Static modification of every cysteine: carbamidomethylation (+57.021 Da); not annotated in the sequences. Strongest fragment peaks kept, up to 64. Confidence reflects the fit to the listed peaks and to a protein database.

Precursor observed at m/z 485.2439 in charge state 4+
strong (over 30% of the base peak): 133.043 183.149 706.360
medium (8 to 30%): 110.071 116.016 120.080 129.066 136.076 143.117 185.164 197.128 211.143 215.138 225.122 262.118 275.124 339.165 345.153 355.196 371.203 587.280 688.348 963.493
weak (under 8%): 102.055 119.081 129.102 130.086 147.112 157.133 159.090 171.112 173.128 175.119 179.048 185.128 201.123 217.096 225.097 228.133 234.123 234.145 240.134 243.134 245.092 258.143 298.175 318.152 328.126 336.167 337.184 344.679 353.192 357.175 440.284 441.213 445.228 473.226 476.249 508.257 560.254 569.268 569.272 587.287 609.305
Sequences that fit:
* E[+14.0157]VNFTCPLSGIPTHHSK - 90%
Chemical formula: C85H132N24O26S | Theoretical neutral mass: 1936.9465 Da | Precursor mass error: -0.0 ppm | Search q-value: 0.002 | Protein: Mss51 protein (DASC09_055850, A0AAV5QU53) | Position in protein: 84-100 | Precursor neutral mass: 1936.946 Da
Fragment matches: 147.112 y1; 234.145 y2; 371.203 y3; 508.257 y4; 609.305 y5; 706.360 y6; 963.493 y9; 445.228 y12+++; 243.134 b2; 357.175 b3; 129.102 y1-H2O; 130.086 y1-NH3; 353.192 y3-H2O; 688.348 y6-H2O; 344.679 y6-H2O++; 225.122 b2-H2O; 339.165 b3-H2O; 587.280 b5-H2O; 215.138 a2; 143.117 int(GI-CO); 171.112 int(GI); 173.128 int(LS-CO); 183.149 int(PL-CO); 201.123 int(LS); 211.143 int(PL); 225.097 int(HS); 234.123 int(NF-CO); 240.134 int(LSG-H2O); 258.143 int(LSG); 262.118 int(NF); 275.124 int(HH); 298.175 int(PLS); 336.167 int(PTH); 355.196 int(PLSG); 473.226 int(PTHH); 560.254 int(PTHHS); 110.071 immonium H; 120.080 immonium F; 133.043 immonium C(cam)

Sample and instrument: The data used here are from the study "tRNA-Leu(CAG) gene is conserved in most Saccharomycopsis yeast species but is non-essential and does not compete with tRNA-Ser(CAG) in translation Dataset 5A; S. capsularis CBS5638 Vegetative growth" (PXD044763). The biological material was derived from Saccharomycopsis capsularis. The sample: strain: CBS5638; material: cells; time: 3 days (vegetative growth); medium: YPD agar. The protease used was trypsin. The measurements were made on Q Exactive. Charge deconvolution was applied to those fragments whose charge was readable.